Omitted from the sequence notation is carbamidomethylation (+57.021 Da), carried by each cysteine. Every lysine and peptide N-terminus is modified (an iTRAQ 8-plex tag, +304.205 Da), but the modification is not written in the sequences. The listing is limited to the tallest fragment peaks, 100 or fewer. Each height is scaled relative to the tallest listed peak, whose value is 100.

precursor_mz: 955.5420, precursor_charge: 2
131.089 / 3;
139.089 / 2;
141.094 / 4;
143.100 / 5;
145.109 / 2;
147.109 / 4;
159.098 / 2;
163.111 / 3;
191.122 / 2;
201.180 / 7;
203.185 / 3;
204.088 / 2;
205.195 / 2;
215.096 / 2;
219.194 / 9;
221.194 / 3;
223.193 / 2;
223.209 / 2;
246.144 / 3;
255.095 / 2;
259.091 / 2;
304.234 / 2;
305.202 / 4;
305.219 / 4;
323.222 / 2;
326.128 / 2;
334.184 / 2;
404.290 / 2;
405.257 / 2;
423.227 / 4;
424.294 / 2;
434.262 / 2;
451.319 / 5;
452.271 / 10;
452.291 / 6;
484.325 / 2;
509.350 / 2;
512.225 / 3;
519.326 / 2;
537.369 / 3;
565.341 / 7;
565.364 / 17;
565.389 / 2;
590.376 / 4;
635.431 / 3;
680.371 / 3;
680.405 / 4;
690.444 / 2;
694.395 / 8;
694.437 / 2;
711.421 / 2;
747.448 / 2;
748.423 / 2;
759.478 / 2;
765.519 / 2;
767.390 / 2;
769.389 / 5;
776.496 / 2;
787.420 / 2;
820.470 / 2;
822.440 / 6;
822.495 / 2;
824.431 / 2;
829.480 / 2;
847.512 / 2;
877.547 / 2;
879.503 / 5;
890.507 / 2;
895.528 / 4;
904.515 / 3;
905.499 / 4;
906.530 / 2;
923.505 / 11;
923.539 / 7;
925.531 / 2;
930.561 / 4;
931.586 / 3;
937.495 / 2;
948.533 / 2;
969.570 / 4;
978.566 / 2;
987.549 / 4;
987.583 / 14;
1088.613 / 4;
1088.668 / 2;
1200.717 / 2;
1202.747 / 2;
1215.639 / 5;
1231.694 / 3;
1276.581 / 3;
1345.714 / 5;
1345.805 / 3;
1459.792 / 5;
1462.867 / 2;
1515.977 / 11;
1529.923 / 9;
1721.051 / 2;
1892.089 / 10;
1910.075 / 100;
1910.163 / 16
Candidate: FLEQTPPLN(deam)GGK - probable, 90%
Chemical formula: C73[13C]14H140N20[15N]2O25
Mass error: -4.0 ppm
Matched intensity: 41%
Neutral mass: 1909.069 Da
Order taken from the database: P7-L8
Labelled peaks: 451.319: y1 | 680.371: y4 | 890.507: y6 | 987.583: y7 | 1088.613: y8 | 452.271: b1 | 565.364: b2 | 694.395: b3 | 923.505: b5 | 1345.714: b9 | 1459.792: b11 | 905.499: b5-H2O | 424.294: a1 | 537.369: a2 | 1910.075: precursor

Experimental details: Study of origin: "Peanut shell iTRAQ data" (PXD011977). The sample material stems from Arachis hypogaea. Peptides were produced with trypsin as the protease. Measured on TripleTOF 5600.